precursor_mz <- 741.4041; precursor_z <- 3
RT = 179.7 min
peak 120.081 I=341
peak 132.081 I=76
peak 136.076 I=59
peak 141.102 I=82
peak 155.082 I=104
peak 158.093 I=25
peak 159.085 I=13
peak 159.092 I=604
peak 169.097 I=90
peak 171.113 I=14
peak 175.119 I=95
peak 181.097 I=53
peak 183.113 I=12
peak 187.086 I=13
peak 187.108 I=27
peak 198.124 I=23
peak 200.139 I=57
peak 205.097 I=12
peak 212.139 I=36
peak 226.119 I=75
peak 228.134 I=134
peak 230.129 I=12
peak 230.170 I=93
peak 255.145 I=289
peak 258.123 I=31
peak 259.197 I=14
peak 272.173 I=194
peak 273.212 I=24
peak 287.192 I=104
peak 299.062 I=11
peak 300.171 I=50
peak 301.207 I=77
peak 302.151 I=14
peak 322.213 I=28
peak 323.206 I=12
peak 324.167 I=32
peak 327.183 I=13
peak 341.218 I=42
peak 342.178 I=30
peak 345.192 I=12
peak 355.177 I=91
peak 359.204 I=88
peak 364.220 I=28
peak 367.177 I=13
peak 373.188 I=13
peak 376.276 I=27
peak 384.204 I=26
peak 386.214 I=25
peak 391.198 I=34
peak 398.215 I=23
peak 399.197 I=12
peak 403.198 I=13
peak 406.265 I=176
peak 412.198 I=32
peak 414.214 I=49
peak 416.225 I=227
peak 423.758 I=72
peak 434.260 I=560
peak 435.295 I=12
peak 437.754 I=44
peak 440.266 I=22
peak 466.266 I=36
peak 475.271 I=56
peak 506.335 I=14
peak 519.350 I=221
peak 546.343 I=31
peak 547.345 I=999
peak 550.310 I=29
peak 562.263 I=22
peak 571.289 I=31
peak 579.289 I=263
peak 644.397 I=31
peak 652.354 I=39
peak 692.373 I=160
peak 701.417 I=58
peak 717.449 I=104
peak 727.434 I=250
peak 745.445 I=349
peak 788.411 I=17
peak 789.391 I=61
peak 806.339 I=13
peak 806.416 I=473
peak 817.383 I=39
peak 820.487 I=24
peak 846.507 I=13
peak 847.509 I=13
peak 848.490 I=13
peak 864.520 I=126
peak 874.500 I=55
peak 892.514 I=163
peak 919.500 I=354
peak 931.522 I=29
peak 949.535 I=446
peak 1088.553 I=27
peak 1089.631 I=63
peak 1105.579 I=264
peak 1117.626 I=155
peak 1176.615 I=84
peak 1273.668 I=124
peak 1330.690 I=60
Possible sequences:
* [TMT6plex]-GFLPTFGPAWINLYGSPR [99%]
Monoisotopic mass: 2221.1887 Da
Error: +0.8 ppm
Share of listed intensity explained: 89%
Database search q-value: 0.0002
Source protein: Fer-1-like protein 6 (FER1L6, Q2WGJ9)
Organism: Homo sapiens
Precursor neutral mass: 2221.190 Da
Order not fixed by the main ion series: none
Peak identities:
  175.119 y1 +R
  272.173 y2 +P
  359.204 y3 +S
  416.225 y4 +G
  579.289 y5 +Y
  692.373 y6 +L
  806.416 y7 +N
  919.500 y8 +I
  1105.579 y9 +W
  1176.615 y10 +A
  1273.668 y11 +P
  1330.690 y12 +G
  287.192 b1 +[TMT6plex]-G
  434.260 b2 +F
  547.345 b3 +L
  644.397 b4 +P
  745.445 b5 +T
  892.514 b6 +F
  949.535 b7 +G
  1117.626 b9 +PA
  158.093 y1-NH3
  255.145 y2-NH3
  342.178 y3-NH3
  398.215 y4-H2O
  399.197 y4-NH3
  562.263 y5-NH3
  788.411 y7-H2O
  789.391 y7-NH3
  1088.553 y9-NH3
  727.434 b5-H2O
  874.500 b6-H2O
  931.522 b7-H2O
  259.197 a1
  406.265 a2
  519.350 a3
  717.449 a5
  864.520 a6
  1089.631 a9
  141.102 internal PA-CO
  155.082 internal GP
  169.097 internal PA
  200.139 internal IN-CO
  205.097 internal FG
  226.119 internal GPA
  228.134 internal IN
  230.129 internal AW-CO
  258.123 internal AW
  300.171 internal WI
  302.151 internal FGP
  341.218 internal INL
  355.177 internal PAW
  373.188 internal FGPA
  391.198 internal NLY
  403.198 internal PTFG
  412.198 internal GPAW
  414.214 internal WIN
  571.289 internal PTFGPA
  120.081 imm F
  136.076 imm Y
  159.092 imm W
  230.170 cleaved tag

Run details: The sample was taken from Homo sapiens. Sample details: material: lung tissue; clinical group: never-smoker lung adenocarcinoma without EGFR or ALK alteration; extract: tryptic peptides, high-pH reversed-phase fraction, global proteome; fraction: 9. The proteins underwent trypsin digestion. The instrument was Q Exactive, and the fragmentation method was HCD.